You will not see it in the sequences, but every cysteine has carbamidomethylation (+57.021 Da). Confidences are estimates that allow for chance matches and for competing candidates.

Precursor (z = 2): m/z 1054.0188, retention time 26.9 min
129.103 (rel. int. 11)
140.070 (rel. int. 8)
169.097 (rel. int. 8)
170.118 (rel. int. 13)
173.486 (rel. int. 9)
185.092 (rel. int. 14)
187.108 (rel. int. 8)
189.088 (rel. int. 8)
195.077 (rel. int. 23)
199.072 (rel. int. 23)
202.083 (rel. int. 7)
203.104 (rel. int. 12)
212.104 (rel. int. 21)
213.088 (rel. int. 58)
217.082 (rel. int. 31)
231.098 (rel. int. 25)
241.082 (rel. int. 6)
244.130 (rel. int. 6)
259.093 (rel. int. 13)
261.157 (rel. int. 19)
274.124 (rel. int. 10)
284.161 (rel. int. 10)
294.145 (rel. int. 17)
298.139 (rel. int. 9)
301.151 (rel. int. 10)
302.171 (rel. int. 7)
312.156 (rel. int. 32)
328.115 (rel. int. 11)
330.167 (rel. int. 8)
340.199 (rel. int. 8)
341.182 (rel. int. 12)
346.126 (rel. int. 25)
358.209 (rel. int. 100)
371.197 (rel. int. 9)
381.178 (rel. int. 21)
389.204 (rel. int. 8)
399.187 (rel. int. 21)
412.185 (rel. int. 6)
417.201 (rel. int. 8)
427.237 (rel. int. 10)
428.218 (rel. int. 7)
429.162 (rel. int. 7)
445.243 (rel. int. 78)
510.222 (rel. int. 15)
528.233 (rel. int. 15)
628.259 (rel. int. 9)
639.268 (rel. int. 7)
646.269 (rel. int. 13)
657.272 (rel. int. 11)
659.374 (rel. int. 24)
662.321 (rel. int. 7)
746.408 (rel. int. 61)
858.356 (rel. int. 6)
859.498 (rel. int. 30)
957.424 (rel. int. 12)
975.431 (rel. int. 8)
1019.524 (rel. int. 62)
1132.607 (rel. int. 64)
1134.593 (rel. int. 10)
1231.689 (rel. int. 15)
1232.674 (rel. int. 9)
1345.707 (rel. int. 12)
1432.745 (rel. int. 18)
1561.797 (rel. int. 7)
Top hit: ETVSEESNVLCLSK[hydroxyisobutyryl]SPNK
Confidence in the match: high, 90%
Modifications: hydroxyisobutyrylation on K14
Calculated mass: 2106.0151 Da
Precursor error: +3.8 ppm
Share of listed intensity explained: 80%
Bonds covered: 13 of 17
Source protein: Elongation factor 2 (Eef2, P58252)
Position in protein: 581-598
Organism: Mus musculus
Precursor neutral mass: 2106.023 Da
Order not shown by the fragments: E1-T2, S7-V9, N17-K18
Annotation:
* 261.157 = y2 +NK
* 358.209 = y3 +P
* 445.243 = y4 +S
* 659.374 = y5 +K[hydroxyisobutyryl]
* 746.408 = y6 +S
* 859.498 = y7 +L
* 1019.524 = y8 +C
* 1132.607 = y9 +L
* 1432.745 = y12 +SNV
* 1561.797 = y13 +E
* 231.098 = b2 +ET
* 330.167 = b3 +V
* 417.201 = b4 +S
* 975.431 = b9
* 129.103 = y1-H2O
* 244.130 = y2-NH3
* 340.199 = y3-H2O
* 341.182 = y3-NH3
* 428.218 = y4-NH3
* 213.088 = b2-H2O
* 312.156 = b3-H2O
* 399.187 = b4-H2O
* 528.233 = b5-H2O
* 657.272 = b6-H2O
* 858.356 = b8-H2O
* 957.424 = b9-H2O
* 203.104 = a2
* 302.171 = a3
* 389.204 = a4
* 169.097 = int VS-H2O
* 185.092 = int SP
* 187.108 = int VS
* 189.088 = int SE-CO
* 199.072 = int SE-H2O
* 202.083 = int SN
* 212.104 = int PN
* 217.082 = int SE
* 241.082 = int EE-H2O
* 259.093 = int EE
* 274.124 = int LC
* 301.151 = int SNV
* 328.115 = int SEE-H2O
* 346.126 = int SEE

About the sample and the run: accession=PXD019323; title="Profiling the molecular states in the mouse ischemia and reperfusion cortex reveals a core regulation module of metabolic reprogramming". Sample origin: Mus musculus. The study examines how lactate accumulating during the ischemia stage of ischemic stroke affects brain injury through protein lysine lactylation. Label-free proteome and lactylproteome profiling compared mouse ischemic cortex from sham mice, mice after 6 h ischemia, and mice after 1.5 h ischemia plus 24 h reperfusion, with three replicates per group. The peptides come from proteins digested with trypsin. Fragmentation by HCD; spectra measured on Q Exactive Plus.